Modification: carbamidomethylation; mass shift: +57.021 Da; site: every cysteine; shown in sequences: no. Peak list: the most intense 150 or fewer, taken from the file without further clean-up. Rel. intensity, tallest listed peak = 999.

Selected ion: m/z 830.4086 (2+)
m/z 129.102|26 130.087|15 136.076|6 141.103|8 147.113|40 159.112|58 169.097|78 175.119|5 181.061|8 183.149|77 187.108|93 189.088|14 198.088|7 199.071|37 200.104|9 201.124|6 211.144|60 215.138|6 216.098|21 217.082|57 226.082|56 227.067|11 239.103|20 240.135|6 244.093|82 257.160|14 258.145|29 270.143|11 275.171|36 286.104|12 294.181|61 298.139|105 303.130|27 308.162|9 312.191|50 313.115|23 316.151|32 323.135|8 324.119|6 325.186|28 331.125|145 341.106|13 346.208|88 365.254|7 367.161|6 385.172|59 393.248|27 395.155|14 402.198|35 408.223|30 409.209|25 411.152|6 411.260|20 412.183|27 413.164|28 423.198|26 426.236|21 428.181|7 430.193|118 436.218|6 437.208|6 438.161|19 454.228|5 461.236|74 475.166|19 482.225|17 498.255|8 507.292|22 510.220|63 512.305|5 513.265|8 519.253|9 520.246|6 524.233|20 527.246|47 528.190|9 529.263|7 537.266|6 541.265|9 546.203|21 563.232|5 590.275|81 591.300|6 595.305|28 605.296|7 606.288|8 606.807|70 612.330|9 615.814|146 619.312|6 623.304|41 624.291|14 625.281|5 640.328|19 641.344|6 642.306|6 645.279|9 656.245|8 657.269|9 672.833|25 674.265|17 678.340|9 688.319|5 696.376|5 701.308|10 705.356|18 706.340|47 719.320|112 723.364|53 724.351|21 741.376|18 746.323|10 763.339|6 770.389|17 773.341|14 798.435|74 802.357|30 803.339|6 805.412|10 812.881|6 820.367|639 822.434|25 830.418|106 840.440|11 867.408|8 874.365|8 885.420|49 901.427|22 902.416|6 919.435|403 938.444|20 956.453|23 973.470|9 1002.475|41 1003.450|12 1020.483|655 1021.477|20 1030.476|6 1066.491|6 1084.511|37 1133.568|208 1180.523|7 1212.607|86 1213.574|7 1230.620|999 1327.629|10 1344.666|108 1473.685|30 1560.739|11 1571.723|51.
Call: VSENPLTVTEEDAQK
Assignment confidence: confident, 99%
Other possibilities: none in contention
Monoisotopic mass: 1658.7999 Da
Share of listed intensity explained: 82%
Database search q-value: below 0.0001
Observed mass: 1658.803 Da
Residues whose order the peaks leave open: none
Peak assignments: 147.113 [y1 +K] | 275.171 [y2 +Q] | 346.208 [y3 +A] | 461.236 [y4 +D] | 590.275 [y5 +E] | 719.320 [y6 +E] | 820.367 [y7 +T] | 919.435 [y8 +V] | 1020.483 [y9 +T] | 1133.568 [y10 +L] | 1230.620 [y11 +P] | 615.814 [y11^2] | 1344.666 [y12 +N] | 672.833 [y12^2] | 1560.739 [y14 +SE] | 187.108 [b2 +VS] | 316.151 [b3 +E] | 430.193 [b4 +N] | 527.246 [b5 +P] | 640.328 [b6 +L] | 741.376 [b7 +T] | 840.440 [b8 +V] | 129.102 [y1-H2O] | 130.087 [y1-NH3] | 257.160 [y2-H2O] | 258.145 [y2-NH3] | 701.308 [y6-H2O] | 802.357 [y7-H2O] | 803.339 [y7-NH3] | 901.427 [y8-H2O] | 902.416 [y8-NH3] | 1002.475 [y9-H2O] | 1003.450 [y9-NH3] | 1212.607 [y11-H2O] | 606.807 [y11-H2O^2] | 1327.629 [y12-NH3] | 169.097 [b2-H2O] | 298.139 [b3-H2O] | 412.183 [b4-H2O] | 413.164 [b4-NH3] | 510.220 [b5-NH3] | 623.304 [b6-NH3] | 723.364 [b7-H2O] | 724.351 [b7-NH3] | 822.434 [b8-H2O] | 159.112 [a2] | 402.198 [a4] | 183.149 [internal PL-CO] | 189.088 [internal SE-CO] | 199.071 [internal SE-H2O] | 200.104 [internal AQ] | 201.124 [internal TV] | 211.144 [internal PL] | 215.138 [internal LT] | 216.098 [internal EN-CO] | 217.082 [internal SE] | 226.082 [internal EN-H2O] | 244.093 [internal EN] | 294.181 [internal PLT-H2O] | 312.191 [internal PLT] | 313.115 [internal SEN-H2O] | 325.186 [internal NPL] | 331.125 [internal SEN] | 411.260 [internal PLTV] | 426.236 [internal NPLT] | 428.181 [internal SENP] | 454.228 [internal ENPL] | 475.166 [internal TEED] | 512.305 [internal PLTVT]

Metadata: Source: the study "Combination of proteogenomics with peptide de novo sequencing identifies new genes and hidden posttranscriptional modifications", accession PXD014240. Organism of origin: Sordaria macrospora. Conditions of this sample: strain: R19027 (wild type); genotype: wild type; genome: PRJNA391581; material: mycelium; time: 7 days; medium: BMM liquid medium; method: trypsin digestion, pH 8. Digest: trypsin.